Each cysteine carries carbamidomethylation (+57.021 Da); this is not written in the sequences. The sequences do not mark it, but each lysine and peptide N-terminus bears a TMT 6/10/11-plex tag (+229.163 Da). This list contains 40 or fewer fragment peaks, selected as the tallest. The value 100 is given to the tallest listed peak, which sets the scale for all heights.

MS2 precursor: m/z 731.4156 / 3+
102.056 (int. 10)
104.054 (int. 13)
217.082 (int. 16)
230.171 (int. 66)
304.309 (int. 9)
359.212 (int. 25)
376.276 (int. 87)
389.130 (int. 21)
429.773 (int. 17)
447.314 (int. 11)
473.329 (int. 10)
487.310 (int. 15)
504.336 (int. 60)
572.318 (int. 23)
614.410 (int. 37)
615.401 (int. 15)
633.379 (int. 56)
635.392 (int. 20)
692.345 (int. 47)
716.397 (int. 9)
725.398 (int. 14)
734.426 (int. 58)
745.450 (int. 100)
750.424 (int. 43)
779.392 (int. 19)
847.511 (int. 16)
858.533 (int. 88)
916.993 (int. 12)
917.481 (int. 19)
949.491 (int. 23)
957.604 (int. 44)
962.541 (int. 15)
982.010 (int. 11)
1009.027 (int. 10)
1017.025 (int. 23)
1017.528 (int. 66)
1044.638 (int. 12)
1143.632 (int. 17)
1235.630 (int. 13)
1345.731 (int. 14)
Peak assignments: 376.28 is y1; 504.34 is y2; 633.38 is y3; 734.43 is y4; 847.51 is y5; 962.54 is y6; 1235.63 is y9; 614.41 is b4; 745.45 is b5; 858.53 is b6; 957.60 is b7; 1044.64 is b8; 1345.73 is b11; 487.31 is y2-NH3; 217.08 is internal SE; 389.13 is internal SEGD; 102.06 is imm E; 104.05 is imm M; 230.17 is intact tag
Candidate: LLSAMLVSEGDLTEQK
Posterior probability: 99%
Formula: C90[13C]8H168N20[15N]2O31S; Theoretical neutral mass: 2191.2176 Da; Precursor error: +3.4 ppm; Matched intensity: 62%; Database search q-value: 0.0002; Organism: Rattus norvegicus; Precursor neutral mass: 2191.225 Da

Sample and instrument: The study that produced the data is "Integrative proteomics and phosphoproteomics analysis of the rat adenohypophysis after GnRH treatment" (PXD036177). Material from Rattus norvegicus was analysed. The study asks how gonadotropin-releasing hormone (GnRH) stimulation changes protein abundance and protein phosphorylation in the rat adenohypophysis, in relation to FSH synthesis and secretion. Male rats received a GnRH analog (gonadorelin) or served as negative controls, three pooled replicates per group. Samples were TMT-labelled, combined, fractionated by high-pH HPLC and analysed for the proteome and an IMAC-enriched phosphoproteome. Sample details: material: adenohypophysis; multiplexed conditions: negative control and GnRH (gonadorelin) treated. Peptides were generated by digestion with trypsin. Fragmentation by HCD; spectra measured on Q Exactive HF.